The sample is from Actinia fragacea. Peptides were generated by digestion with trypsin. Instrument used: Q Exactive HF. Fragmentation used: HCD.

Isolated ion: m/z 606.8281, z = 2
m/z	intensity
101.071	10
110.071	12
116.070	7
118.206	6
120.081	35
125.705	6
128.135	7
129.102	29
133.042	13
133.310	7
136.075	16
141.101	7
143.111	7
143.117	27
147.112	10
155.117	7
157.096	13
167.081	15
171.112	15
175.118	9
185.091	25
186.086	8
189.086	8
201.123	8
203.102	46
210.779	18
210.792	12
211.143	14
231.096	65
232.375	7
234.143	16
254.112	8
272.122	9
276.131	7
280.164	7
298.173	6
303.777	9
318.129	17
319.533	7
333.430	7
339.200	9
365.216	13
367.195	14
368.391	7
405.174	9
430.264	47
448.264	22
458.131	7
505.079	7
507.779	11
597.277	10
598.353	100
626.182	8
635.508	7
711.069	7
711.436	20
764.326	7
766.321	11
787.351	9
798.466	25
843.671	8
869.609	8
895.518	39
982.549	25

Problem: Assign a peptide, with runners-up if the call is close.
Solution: TESPSLPAPVSK
Chance of being right: 99%
Competing matches: n/a

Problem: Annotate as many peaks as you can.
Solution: y1 = 147.112 | y2 = 234.143 | y4 = 430.264 | y6 = 598.353 | y7 = 711.436 | y8 = 798.466 | y9 = 895.518 | y9 2+ = 448.264 | y10 = 982.549 | b2 = 231.096 | b3 = 318.129 | y1-H2O = 129.102 | a2 = 203.102 | int(SP-CO) = 157.096 | int(SP-H2O) = 167.081 | int(SP) = 185.091 | int(SL) = 201.123 | int(LP) = 211.143 | int(SPS-H2O) = 254.112 | int(SPS) = 272.122 | int(PSL-H2O) = 280.164 | int(PSL) = 298.173 | int(PAPV) = 365.216